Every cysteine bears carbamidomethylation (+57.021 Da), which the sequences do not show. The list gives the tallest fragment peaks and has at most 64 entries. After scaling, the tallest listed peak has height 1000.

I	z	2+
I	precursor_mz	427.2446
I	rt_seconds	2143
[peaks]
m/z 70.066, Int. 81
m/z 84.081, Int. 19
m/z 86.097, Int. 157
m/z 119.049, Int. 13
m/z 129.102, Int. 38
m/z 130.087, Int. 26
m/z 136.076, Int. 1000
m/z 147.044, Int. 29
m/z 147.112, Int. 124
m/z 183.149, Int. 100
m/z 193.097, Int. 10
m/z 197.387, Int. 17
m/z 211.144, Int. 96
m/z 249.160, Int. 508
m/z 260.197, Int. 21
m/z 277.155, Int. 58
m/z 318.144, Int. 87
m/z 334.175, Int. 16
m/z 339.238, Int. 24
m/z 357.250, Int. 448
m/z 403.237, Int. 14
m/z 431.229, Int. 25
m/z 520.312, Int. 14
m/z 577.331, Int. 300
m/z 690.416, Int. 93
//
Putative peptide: YLGYPIK
Posterior probability: 99%
Calculated mass: 852.4745 Da
Precursor mass error: +0.1 ppm
Cleavages seen: 6 of 6
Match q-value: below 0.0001
Species: Sordaria macrospora
Precursor neutral mass: 852.475 Da
Interpreted peaks: 70.066 is imm P, 84.081 is imm K-NH3, 86.097 is imm L/I, 129.102 is y_1-H2O, 130.087 is y_1-NH3, 136.076 is imm Y, 147.112 is y_1, 183.149 is int. PI-CO, 211.144 is int. PI, 249.160 is a_2, 260.197 is y_2, 277.155 is b_2, 318.144 is int. GYP, 334.175 is b_3, 339.238 is y_3-H2O, 357.250 is y_3, 431.229 is int. LGYP, 520.312 is y_4, 577.331 is y_5, 690.416 is y_6

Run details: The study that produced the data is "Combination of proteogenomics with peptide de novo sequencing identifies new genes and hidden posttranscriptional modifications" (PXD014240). organism=Sordaria macrospora. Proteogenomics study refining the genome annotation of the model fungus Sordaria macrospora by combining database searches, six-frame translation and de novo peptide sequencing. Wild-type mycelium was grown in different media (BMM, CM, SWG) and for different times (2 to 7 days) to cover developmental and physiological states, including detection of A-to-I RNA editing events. Sample details: strain: R19027 (wild type); genotype: wild type; genome: PRJNA391581; material: mycelium; time: 7 days; medium: BMM liquid medium; method: trypsin digestion, pH 8. The enzyme used for digestion was trypsin.